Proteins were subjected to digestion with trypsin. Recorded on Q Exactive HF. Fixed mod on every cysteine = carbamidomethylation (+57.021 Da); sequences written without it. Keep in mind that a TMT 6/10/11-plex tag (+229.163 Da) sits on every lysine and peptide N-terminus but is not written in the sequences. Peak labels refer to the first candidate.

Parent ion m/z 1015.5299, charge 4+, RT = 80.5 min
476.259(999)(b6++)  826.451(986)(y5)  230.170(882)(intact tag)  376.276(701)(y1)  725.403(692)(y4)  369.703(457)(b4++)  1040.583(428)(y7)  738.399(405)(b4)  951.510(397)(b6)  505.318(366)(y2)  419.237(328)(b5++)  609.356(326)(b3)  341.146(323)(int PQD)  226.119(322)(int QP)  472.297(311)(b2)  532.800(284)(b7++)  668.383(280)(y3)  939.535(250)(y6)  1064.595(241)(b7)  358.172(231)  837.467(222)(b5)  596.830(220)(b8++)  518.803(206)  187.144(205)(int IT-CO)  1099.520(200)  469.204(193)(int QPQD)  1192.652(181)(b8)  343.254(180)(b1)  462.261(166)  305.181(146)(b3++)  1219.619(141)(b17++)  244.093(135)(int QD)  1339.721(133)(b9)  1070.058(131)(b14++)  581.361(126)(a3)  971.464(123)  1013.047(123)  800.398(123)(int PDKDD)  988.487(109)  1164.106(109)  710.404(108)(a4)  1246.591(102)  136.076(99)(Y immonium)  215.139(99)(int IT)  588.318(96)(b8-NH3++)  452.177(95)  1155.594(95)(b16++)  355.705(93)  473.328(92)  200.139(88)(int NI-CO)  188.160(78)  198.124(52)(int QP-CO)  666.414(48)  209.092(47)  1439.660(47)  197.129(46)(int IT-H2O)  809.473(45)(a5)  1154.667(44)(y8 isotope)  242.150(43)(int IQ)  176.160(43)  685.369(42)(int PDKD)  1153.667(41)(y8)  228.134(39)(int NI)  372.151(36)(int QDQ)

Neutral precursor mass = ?
Using (m/z − 1.00728) × 4, the mass is 4058.090 Da.

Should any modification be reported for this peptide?
None to report.

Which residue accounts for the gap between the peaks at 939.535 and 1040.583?
A difference of 101.048 is observed; it matches threonine (T), residue mass 101.048.

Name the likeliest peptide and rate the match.
#1 LEHEVNIQFPDKDDGNQPQDQITITGYEK	secure

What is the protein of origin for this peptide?
Vigilin (Hdlbp, Q8VDJ3), residues 1080 to 1108.